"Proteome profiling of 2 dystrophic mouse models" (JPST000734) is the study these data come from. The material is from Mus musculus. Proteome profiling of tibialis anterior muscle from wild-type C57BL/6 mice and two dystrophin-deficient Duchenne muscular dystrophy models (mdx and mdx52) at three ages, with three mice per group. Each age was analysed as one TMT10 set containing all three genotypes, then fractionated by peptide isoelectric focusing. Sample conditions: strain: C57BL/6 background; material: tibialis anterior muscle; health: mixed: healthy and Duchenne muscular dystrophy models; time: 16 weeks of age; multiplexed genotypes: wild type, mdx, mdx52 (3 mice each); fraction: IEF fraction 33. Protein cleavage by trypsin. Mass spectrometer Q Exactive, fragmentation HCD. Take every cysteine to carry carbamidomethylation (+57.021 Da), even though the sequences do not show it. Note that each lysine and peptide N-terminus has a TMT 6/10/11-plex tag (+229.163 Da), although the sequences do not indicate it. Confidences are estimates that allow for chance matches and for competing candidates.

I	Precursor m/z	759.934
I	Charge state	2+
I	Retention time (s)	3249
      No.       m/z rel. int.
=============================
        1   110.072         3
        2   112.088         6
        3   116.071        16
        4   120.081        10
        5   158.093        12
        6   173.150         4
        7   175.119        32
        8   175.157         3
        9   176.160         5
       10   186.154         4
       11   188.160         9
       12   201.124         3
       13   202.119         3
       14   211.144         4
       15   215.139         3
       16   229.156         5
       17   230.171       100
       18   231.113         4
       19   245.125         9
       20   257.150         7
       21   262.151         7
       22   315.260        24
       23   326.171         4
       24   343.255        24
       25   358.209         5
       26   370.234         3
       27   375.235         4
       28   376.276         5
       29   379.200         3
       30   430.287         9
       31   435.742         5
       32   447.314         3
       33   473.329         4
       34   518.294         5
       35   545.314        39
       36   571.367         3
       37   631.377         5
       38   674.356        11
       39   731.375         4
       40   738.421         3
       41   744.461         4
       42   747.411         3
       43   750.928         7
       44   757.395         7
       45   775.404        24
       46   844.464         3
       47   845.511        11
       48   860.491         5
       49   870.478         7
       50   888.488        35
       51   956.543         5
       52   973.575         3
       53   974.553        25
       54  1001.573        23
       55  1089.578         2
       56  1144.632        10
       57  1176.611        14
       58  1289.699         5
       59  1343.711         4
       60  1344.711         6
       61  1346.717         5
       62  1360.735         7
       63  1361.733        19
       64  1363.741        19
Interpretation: LSDETLLE[+14.0157]ISR
Estimated confidence: fairly confident
Other candidates: none
Modifications: methylation on E8
Molecular formula: C63[13C]4H116N15[15N]O23
Explained intensity: 75%
Bonds covered: 10 of 10
Protein match: Hexokinase-2 (Hk2, O08528)
Position in protein: 31-41
Neutral mass: 1517.853 Da
Peak identities: y1 +R at 175.119 | y2 +S at 262.151 | y3 +I at 375.235 | y4 +E[+14.0157] at 518.294 | y5 +L at 631.377 | y6 +L at 744.461 | y7 +T at 845.511 | y8 +E at 974.553 | y9 +D at 1089.578 | y10 +S at 1176.611 | b1 +L at 343.255 | b2 +S at 430.287 | b3 +D at 545.314 | b4 +E at 674.356 | b5 +T at 775.404 | b6 +L at 888.488 | b7 +L at 1001.573 | b8 +E[+14.0157] at 1144.632 | y1-NH3 at 158.093 | y2-NH3 at 245.125 | y3-NH3 at 358.209 | y8-H2O at 956.543 | b5-H2O at 757.395 | b6-H2O at 870.478 | a1 at 315.260 | a5 at 747.411 | a6 at 860.491 | a7 at 973.575 | parent-H2O++ at 750.928 | internal IS at 201.124 | internal TL at 215.139 | internal LE[+14.0157]-CO at 229.156 | internal LE[+14.0157] at 257.150 | internal LLE[+14.0157] at 370.234 | Imm-R-NH3 at 112.088 | whole tag at 230.171